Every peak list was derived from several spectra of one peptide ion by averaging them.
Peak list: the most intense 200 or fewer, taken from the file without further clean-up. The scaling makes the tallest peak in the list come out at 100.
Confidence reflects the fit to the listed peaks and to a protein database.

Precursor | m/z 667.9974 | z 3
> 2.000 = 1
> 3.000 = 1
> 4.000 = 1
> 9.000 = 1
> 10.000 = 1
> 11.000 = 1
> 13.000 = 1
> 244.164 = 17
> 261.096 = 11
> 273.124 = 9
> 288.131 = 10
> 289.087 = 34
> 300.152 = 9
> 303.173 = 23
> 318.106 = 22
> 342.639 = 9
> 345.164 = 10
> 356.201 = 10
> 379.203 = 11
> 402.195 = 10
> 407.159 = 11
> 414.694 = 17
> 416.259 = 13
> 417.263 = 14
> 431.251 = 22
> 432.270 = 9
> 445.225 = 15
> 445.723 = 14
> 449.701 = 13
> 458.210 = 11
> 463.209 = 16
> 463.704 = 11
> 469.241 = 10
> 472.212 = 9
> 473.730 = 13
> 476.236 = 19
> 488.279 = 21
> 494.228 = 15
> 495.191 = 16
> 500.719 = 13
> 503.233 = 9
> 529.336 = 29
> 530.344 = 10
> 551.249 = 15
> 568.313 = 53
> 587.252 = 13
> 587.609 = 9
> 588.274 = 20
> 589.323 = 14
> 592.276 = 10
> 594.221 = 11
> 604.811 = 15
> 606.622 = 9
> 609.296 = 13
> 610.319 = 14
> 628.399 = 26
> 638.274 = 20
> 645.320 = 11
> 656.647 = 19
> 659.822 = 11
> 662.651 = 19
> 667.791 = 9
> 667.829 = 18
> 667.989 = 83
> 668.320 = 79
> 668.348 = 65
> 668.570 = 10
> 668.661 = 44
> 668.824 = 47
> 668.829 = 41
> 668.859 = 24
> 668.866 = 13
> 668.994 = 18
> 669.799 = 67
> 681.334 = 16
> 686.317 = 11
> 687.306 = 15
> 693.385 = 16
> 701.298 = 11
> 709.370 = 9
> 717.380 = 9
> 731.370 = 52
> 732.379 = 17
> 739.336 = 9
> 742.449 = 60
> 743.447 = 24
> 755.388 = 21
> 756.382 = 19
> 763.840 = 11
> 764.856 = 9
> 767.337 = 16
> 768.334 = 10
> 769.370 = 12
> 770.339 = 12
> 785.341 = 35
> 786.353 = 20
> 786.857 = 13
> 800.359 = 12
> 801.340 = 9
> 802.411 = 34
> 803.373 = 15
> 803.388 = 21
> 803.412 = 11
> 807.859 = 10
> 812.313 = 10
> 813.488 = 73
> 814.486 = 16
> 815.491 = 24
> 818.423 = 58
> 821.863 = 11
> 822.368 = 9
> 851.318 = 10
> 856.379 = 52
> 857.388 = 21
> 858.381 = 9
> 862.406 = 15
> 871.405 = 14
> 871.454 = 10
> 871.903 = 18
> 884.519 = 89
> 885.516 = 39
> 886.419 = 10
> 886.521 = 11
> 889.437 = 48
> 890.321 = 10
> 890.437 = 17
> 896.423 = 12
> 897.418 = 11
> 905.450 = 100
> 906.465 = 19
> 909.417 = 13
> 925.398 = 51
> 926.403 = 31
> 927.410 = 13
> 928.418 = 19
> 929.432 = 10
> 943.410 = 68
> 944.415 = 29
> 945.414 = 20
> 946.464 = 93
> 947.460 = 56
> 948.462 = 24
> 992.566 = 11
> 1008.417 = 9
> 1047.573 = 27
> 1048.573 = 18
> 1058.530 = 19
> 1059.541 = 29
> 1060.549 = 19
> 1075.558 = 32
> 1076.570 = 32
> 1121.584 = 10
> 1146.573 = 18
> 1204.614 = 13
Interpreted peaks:
b4: 379.203
y4: 431.251
y8^2: 445.225
y8^2 13C: 445.723
b10-18^2: 463.209
b10-18^2 13C: 463.704
b10^2: 472.212
y9^2: 473.730
b5: 494.228
b6: 551.249
y5: 568.313
y17^3: 587.609
y18^3: 606.622
y12^2: 609.296
b7: 638.274
parent^3: 667.989
parent^3 13C: 668.320
parent^3 13C2: 668.661
y6: 731.370
y6 13C: 732.379
b8-18: 767.337
b8-18 13C: 768.334
b8: 785.341
b8 13C: 786.353
y7: 802.411
y16-18^2: 803.388
y7 13C: 803.412
b17^2: 821.863
b17^2 13C: 822.368
b9: 856.379
b9 13C: 857.388
b9 13C2: 858.381
b18-18^2: 862.406
b18^2: 871.405
y17-18^2: 871.903
y8: 889.437
y8 13C: 890.437
y18^2: 909.417
b10-18: 925.398
b10-18 13C: 926.403
b10-18 13C2: 927.410
b19^2: 928.418
y9-17: 929.432
b10: 943.410
b10 13C: 944.415
b10 13C2: 945.414
y9: 946.464
y9 13C: 947.460
y9 13C2: 948.462
y10: 1059.541
y10 13C: 1060.549
y11: 1146.573
Call: ALGHDGSFASLGSAYHAVNK
Confidence: 99%
Alternative assignments: none
PTMs: none
Molecular formula: C88H132N26O28
Share of listed intensity explained: 42%

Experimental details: organism=Zea mays. Precursor fragmentation: CID.